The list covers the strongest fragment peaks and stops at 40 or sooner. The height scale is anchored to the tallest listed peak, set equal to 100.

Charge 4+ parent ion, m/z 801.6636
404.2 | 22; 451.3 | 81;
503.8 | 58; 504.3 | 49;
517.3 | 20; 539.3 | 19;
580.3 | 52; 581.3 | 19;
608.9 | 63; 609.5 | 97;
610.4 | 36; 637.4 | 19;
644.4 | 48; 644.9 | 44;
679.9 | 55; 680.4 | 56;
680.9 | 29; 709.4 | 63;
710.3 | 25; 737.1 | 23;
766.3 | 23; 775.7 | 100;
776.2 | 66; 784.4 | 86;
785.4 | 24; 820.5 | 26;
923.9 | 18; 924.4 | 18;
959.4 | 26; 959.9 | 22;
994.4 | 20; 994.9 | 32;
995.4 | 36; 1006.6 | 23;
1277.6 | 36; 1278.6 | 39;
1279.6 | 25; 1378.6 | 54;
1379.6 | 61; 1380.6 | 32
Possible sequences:
1. (ac)-M(ox)DVLAEEFGNLTPEQLAAPIPTVEEK(tmtpro) - very likely, 90%
Modifications: acetylation on the N-terminus, oxidation on M1 and a TMTpro tag on K26; Molecular formula: C136[13C]7H228N30[15N]2O48S; Share of listed intensity explained: 42%; Bond coverage: 11 of 25; From protein: DNA-directed RNA polymerase III subunit RPC2 (POLR3B, Q9NW08); Residues: 1-26; Organism: Homo sapiens; Precursor neutral mass: 3202.625 Da
Fragment ions:
mz,ion
404.2,b3
451.3,y1
503.8,y6 2+
517.3,b4
580.3,y2
581.3,y2 iso1
608.9,y8 2+
644.4,y9 2+
679.9,y10 2+
709.4,y3
710.3,y3 iso1
923.9,b16 2+
959.4,b17 2+
994.9,b18 2+
1006.6,y6
1277.6,b11
1378.6,b12

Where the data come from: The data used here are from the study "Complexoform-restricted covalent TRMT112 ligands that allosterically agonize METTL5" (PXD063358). This one is from Homo sapiens. Sample details: strain: Ramos; material: cells; extract: streptavidin enrichment of probe-labelled proteins (protein-directed ABPP); method: TMT multiplex, MS3, Orbitrap; multiplexed conditions: DMSO or competitors FWG-1A, FWG-1B, FWG-2A, FWG-2B (50 µM, 3 h) followed by alkyne probes FWG-3A, FWG-3B, FWG-4A, FWG-4B (10 µM, 1 h); fraction: 05. Proteolytic enzyme: trypsin. The fragments were produced by CID. The fragment scans are low resolution (about ±0.5 m/z).